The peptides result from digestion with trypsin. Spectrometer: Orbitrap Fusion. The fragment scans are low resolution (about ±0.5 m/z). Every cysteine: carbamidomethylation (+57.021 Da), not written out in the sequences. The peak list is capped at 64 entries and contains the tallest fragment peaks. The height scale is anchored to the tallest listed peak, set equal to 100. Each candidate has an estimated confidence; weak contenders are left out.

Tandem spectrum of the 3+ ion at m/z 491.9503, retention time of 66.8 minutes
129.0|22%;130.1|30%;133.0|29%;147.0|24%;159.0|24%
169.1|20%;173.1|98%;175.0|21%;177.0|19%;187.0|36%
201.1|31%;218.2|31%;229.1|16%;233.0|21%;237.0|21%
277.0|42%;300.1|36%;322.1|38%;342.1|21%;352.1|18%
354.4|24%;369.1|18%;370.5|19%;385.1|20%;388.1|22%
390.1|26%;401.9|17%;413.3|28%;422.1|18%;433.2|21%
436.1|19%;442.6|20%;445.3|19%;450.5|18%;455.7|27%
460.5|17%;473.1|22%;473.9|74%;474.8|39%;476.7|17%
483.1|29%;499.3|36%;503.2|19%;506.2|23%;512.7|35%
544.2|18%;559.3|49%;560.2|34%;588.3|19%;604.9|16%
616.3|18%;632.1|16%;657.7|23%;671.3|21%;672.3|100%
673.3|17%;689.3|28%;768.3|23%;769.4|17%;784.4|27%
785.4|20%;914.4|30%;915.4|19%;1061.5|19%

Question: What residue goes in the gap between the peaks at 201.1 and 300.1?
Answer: The interval measures 99.0 and matches valine (V), residue mass 99.1.

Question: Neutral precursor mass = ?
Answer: From (m/z − 1.00728) × 3 we get 1472.829 Da.

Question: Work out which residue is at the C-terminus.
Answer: Lysine (K)

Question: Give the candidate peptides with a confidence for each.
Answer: TVVIM[Oxidation]ELINNIAK - 99%

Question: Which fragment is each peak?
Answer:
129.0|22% y_1-H2O;130.1|30% y_1-NH3;133.0|29% unassigned;147.0|24% y_1;159.0|24% unassigned
169.1|20% unassigned;173.1|98% a_2;175.0|21% unassigned;177.0|19% unassigned;187.0|36% unassigned
201.1|31% b_2;218.2|31% y_2;229.1|16% unassigned;233.0|21% unassigned;237.0|21% unassigned
277.0|42% unassigned;300.1|36% b_3;322.1|38% unassigned;342.1|21% unassigned;352.1|18% unassigned
354.4|24% unassigned;369.1|18% unassigned;370.5|19% unassigned;385.1|20% unassigned;388.1|22% unassigned
390.1|26% unassigned;401.9|17% b_7++;413.3|28% b_4;422.1|18% unassigned;433.2|21% unassigned
436.1|19% unassigned;442.6|20% unassigned;445.3|19% y_4;450.5|18% unassigned;455.7|27% unassigned
460.5|17% unassigned;473.1|22% unassigned;473.9|74% unassigned;474.8|39% unassigned;476.7|17% unassigned
483.1|29% unassigned;499.3|36% unassigned;503.2|19% unassigned;506.2|23% b_9-H2O++;512.7|35% unassigned
544.2|18% unassigned;559.3|49% y_5;560.2|34% unassigned;588.3|19% y_10++;604.9|16% unassigned
616.3|18% unassigned;632.1|16% unassigned;657.7|23% unassigned;671.3|21% b_6-H2O;672.3|100% y_6
673.3|17% y_6 isotope;689.3|28% b_6;768.3|23% unassigned;769.4|17% unassigned;784.4|27% b_7-H2O
785.4|20% unassigned;914.4|30% y_8;915.4|19% unassigned;1061.5|19% y_9

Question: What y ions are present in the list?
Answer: y1, y2, y4, y5, y6, y8, y9 and y10.

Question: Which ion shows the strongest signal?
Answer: m/z 672.3 is due to y_6, that is, the last 6 residues (INNIAK), charge 1+.

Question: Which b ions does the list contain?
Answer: b2, b3, b4, b6 and b7.

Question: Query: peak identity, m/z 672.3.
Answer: m/z: 672.3 | Ion: y_6 | Description: the last 6 residues (INNIAK), charge 1+